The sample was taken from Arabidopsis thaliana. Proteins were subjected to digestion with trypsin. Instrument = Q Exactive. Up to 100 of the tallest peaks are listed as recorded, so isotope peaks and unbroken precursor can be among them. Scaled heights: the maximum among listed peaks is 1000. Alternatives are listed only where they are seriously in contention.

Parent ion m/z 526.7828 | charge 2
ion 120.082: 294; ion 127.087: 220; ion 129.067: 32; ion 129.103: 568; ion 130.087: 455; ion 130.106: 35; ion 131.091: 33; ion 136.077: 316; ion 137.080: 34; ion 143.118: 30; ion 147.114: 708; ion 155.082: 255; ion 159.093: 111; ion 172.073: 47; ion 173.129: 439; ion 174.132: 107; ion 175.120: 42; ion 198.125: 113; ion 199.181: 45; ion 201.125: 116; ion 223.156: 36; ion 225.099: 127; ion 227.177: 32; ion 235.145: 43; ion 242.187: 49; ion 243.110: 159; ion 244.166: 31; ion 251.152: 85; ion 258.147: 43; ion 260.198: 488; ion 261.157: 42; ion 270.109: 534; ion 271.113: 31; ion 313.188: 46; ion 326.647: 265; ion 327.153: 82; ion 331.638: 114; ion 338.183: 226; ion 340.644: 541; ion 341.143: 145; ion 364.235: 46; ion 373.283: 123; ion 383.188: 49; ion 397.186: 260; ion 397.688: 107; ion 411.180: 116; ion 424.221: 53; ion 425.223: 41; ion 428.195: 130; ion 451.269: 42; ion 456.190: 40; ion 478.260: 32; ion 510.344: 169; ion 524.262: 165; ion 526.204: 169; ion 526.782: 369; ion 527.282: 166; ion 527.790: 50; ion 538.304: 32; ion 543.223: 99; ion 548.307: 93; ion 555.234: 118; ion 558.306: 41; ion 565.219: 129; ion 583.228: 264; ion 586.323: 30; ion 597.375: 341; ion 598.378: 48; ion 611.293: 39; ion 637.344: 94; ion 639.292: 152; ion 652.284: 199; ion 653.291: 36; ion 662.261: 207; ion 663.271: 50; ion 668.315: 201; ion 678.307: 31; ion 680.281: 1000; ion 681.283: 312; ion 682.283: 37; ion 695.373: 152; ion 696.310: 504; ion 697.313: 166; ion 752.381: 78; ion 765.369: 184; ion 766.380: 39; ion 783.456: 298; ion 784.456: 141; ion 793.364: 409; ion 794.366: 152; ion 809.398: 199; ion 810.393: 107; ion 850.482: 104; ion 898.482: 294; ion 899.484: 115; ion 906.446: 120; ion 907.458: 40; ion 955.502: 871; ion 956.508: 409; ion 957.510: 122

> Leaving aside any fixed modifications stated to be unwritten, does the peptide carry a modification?
No, there is none to report.

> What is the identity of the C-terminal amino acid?
Residue: lysine (K).

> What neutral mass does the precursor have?
Take the m/z, subtract 1.00728, multiply what remains by 2, and you get 1051.551 Da.

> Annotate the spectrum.
147.114 -> y1; 260.198 -> y2; 373.283 -> y3; 510.344 -> y4; 597.375 -> y5; 783.456 -> y6; 898.482 -> y7; 955.502 -> y8; 478.260 -> y8++; 155.082 -> b2; 270.109 -> b3; 456.190 -> b4; 543.223 -> b5; 680.281 -> b6; 340.644 -> b6++; 793.364 -> b7; 397.186 -> b7++; 906.446 -> b8; 129.103 -> y1-H2O; 130.087 -> y1-NH3; 242.187 -> y2-H2O; 331.638 -> b6-H2O++; 127.087 -> a2; 428.195 -> a4; 652.284 -> a6; 765.369 -> a7; 526.782 -> prec++; 199.181 -> II-CO internal; 223.156 -> HI-CO internal; 225.099 -> SH internal; 227.177 -> II internal; 251.152 -> HI internal; 338.183 -> SHI internal; 364.235 -> HII internal; 411.180 -> WSH internal; 451.269 -> SHII internal; 524.262 -> WSHI internal; 526.204 -> DWSH internal; 159.093 -> imm W; 130.106 -> y1-H2O iso1; 131.091 -> y1-NH3 iso1; 271.113 -> b3 iso1; 341.143 -> b6++ iso1; 397.688 -> b7++ iso1; 527.282 -> prec++ iso1; 598.378 -> y5 iso1; 653.291 -> a6 iso1; 681.283 -> b6 iso1; 682.283 -> b6 iso2; 784.456 -> y6 iso1; 794.366 -> b7 iso1; 899.484 -> y7 iso1; 956.508 -> y8 iso1; 957.510 -> y8 iso2

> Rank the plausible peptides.
PGDWSHIIK [99%]

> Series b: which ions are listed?
b2, b3, b4, b5, b6, b7 and b8.